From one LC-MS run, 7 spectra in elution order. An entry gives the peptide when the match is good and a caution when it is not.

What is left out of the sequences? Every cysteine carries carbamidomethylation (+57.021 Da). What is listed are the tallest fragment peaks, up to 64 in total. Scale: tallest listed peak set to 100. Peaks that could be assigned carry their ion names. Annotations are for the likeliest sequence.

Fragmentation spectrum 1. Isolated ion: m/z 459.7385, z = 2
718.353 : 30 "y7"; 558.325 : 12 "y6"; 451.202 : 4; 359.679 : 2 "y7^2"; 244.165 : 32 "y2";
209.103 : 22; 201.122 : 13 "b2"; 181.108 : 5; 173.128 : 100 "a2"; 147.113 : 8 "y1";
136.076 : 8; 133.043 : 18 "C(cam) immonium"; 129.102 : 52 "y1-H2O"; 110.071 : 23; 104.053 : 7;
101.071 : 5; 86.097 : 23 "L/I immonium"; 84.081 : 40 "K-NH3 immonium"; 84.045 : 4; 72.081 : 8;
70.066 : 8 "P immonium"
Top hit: SLCTAAAPK
Probability: 0.80
Lower-ranked matches: none close

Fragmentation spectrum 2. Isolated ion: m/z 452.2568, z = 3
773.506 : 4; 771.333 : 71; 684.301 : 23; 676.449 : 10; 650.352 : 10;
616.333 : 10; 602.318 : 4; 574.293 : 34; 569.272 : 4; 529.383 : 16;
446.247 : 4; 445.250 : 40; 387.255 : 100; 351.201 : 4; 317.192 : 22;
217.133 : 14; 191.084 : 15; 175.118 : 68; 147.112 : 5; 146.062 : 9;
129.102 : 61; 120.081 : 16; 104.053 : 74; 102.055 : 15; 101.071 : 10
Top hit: unassigned

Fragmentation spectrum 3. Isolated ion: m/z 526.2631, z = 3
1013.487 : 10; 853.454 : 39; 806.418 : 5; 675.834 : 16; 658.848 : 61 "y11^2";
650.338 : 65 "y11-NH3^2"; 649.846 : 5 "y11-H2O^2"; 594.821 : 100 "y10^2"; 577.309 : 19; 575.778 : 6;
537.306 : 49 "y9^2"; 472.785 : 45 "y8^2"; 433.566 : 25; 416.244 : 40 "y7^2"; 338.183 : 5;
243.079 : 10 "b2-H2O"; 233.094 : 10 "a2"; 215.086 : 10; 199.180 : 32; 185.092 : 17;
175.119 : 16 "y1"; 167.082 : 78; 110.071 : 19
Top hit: EMQDELALTSQRR
Probability: 0.99
Lower-ranked matches: none close
Theoretical neutral mass: 1575.7675 Da | Intensity explained: 59% | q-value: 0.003 | Order not shown by the fragments: E1-M2, A7-R12

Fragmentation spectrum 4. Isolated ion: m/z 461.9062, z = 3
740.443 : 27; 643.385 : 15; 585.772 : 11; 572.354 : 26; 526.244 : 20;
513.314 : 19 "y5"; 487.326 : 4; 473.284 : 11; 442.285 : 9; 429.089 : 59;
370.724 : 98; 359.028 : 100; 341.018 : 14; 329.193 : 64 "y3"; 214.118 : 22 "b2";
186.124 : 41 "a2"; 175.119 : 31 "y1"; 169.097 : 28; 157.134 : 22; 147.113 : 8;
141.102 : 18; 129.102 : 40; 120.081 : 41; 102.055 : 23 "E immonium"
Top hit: NVMPTAEQALPGR
Probability: 0.90
Lower-ranked matches: none close
Theoretical neutral mass: 1382.6976 Da | Intensity explained: 26% | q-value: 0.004 | Order not shown by the fragments: N1-V2, M3-Q8, A9-L10, P11-G12
Probable second peptide in the scan: AIPAVLQGR [z=2] - y4 = 473.284, y5 = 572.354, y6 = 643.385, y7 = 740.443

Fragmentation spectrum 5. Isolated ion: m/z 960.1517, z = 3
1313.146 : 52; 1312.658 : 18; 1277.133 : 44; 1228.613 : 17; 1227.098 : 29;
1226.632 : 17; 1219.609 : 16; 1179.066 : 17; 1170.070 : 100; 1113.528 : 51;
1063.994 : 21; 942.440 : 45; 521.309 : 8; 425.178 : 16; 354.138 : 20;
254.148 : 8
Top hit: no confident match

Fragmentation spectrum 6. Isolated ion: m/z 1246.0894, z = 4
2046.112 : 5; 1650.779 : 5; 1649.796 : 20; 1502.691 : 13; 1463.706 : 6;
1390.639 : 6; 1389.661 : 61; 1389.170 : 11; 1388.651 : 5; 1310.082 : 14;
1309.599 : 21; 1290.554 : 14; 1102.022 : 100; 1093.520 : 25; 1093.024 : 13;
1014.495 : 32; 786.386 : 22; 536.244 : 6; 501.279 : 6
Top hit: unassigned

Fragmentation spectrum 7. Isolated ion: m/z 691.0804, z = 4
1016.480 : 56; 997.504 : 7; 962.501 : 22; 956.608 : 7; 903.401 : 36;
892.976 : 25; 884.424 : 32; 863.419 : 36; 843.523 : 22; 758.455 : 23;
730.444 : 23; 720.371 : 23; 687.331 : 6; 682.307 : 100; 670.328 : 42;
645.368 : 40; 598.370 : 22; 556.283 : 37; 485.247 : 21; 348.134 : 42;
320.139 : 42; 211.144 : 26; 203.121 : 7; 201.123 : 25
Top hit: no peptide assigned

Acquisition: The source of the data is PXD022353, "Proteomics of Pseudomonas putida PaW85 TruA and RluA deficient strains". Species of origin: Pseudomonas putida KT2440. Experimental condition: strain: PaW85 (KT2440 isogenic); material: whole cells; genotype: truA deletion; medium: M9 glucose + casamino acids; time: mid-log phase. Cleaved with trypsin. Spectra from LTQ Orbitrap XL.